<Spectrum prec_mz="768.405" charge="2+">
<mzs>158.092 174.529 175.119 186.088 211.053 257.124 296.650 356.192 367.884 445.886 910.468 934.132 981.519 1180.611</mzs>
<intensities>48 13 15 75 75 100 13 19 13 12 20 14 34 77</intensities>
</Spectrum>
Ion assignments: 158.092 a2, 175.119 y1, 186.088 b2, 257.124 b3, 356.192 b4, 981.519 y11, 1180.611 y14
Best match: (cam)-GAAVGAAAGTVGGGVAHR
Estimated probability: 40%

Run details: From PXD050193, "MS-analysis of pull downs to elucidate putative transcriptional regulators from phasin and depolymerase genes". The sample comes from Cupriavidus necator H16. Digestion enzyme: trypsin. Instrument: Q Exactive HF. Peaks come from MaxQuant's processed lists, in which most multiply charged fragments are given as 1+.